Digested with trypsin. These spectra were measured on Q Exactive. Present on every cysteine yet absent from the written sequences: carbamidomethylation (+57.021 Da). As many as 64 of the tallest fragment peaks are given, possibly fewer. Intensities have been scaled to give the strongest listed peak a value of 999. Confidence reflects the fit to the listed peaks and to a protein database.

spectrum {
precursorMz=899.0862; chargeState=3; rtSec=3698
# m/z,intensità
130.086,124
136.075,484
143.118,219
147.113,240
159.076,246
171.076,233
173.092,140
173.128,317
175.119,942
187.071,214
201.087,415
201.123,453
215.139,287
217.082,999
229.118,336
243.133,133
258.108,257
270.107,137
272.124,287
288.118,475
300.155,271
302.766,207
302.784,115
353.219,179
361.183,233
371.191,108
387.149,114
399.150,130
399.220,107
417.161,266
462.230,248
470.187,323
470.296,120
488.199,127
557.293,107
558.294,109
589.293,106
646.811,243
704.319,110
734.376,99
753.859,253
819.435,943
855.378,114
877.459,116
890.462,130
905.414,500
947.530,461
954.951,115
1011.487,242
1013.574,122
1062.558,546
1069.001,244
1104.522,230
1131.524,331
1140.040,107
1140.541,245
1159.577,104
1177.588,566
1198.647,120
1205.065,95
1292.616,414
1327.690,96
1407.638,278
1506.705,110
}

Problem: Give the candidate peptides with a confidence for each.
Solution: TDAEAADLVTSDVDDN[+0.9840]DKPFLTGER
Est. probability: 99%

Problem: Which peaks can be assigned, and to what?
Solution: 159.08 internal-TG | 173.09 internal-AE-CO | 173.13 internal-VT-CO | 175.12 y1 | 187.07 internal-DA | 201.09 internal-AE | 201.12 internal-VT | 215.14 internal-LT | 217.08 b2 | 229.12 internal-DL | 258.11 internal-AAD | 270.11 b3-H2O | 272.12 internal-AEA | 288.12 b3 | 300.16 internal-ADL | 361.18 y3 | 371.19 internal-AADL | 387.15 internal-DAEA | 399.15 b4-H2O | 417.16 b4 | 462.23 y4 | 470.19 b5-H2O | 488.20 b5 | 558.29 y5-NH3 | 589.29 y10 2+ | 646.81 y11 2+ | 704.32 y12 2+ | 753.86 y13 2+ | 819.44 y7 | 905.41 y16 2+ | 947.53 y8 | 954.95 y17 2+ | 1011.49 y18 2+ | 1062.56 y9 | 1069.00 y19 2+ | 1104.52 y20 2+ | 1131.52 y21-NH3 2+ | 1140.04 y21 2+ | 1140.54 y21 2+ isotope | 1159.58 y10-H2O | 1177.59 y10 | 1292.62 y11 | 1407.64 y12 | 1506.71 y13

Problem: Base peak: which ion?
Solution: The peak at m/z 217.082 belongs to b2, i.e. the first 2 residues (TD), charge 1+.